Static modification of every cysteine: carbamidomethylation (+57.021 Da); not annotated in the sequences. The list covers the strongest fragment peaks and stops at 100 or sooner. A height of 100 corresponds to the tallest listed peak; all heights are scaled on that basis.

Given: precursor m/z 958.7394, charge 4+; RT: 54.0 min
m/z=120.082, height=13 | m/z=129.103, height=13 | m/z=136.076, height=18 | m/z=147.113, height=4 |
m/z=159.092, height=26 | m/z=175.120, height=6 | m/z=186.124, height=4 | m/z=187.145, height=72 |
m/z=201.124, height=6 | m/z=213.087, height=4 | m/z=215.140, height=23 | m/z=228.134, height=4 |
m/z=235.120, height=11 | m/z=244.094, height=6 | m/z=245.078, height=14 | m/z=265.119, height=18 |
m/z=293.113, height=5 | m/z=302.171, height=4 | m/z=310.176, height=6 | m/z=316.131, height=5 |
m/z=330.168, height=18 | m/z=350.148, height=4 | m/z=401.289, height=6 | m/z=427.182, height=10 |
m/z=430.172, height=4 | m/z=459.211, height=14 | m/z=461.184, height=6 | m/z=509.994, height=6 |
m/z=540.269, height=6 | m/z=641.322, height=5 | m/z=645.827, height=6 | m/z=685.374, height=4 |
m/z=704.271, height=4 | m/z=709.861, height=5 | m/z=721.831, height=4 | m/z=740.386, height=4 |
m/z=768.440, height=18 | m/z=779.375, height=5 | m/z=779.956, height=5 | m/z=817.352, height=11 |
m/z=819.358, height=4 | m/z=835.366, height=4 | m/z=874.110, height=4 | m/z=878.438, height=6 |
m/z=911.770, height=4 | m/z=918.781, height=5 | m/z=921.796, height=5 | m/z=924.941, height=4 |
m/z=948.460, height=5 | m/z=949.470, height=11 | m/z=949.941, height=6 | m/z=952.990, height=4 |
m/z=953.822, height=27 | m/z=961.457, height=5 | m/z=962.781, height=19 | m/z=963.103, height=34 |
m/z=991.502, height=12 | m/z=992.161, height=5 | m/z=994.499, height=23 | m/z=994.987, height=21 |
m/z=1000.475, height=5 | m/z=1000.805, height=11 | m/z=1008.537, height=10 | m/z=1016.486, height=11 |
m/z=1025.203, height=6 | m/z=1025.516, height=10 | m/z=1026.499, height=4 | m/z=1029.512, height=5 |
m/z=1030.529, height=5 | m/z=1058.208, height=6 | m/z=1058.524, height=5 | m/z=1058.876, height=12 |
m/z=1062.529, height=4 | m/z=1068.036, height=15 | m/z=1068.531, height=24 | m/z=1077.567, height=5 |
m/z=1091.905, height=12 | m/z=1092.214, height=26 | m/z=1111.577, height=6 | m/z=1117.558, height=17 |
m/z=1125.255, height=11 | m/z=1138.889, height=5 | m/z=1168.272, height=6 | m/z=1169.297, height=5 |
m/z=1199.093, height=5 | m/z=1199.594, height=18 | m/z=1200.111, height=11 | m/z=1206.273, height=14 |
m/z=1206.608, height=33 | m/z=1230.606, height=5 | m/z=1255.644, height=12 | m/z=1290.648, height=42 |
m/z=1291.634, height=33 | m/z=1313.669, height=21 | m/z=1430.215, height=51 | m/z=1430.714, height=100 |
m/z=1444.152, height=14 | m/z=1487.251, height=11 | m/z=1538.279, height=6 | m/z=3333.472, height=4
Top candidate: TLDEVTVTIPHDIYVFGTQENSVGDREWLDLLR isolated at M+1
ID confidence: 85%
Not ruled out: anything else, 15%
Monoisotopic mass: 3829.9163 Da
Explained intensity: 45%
Bonds covered: 14 of 32
Protein match: Phosphatidylinositol 3,4,5-trisphosphate 5-phosphatase 2 (INPPL1, O15357)
Location: 454-486
Precursor neutral mass: 3830.928 Da (M+1 peak)
Stretches of unproven order: T1-L2, V5-T6, V7-T8, P10-D12, G17-S22, V23-D30
Matched peaks:
m/z 120.082: immonium F
m/z 136.076: immonium Y
m/z 159.092: immonium W
m/z 175.120: y1
m/z 187.145: a2
m/z 215.140: b2
m/z 302.171: a3
m/z 330.168: b3
m/z 350.148: int PHD
m/z 401.289: y3
m/z 459.211: b4
m/z 540.269: b5-H2O
m/z 641.322: b6-H2O
m/z 740.386: b7-H2O
m/z 991.502: y25+++
m/z 994.499: y17++
m/z 1058.208: y27+++
m/z 1068.036: y18++
m/z 1068.531: y18++ 13C
m/z 1117.558: y19++
m/z 1199.093: y20++
m/z 1199.594: y20++ 13C
m/z 1206.273: y31+++
m/z 1206.608: y31+++ 13C
m/z 1230.606: b22++
m/z 1255.644: y21++
m/z 1430.215: y24++
m/z 1430.714: y24++ 13C

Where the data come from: The biological source of the sample is Homo sapiens. Digestion enzyme: trypsin. Fragmented using HCD.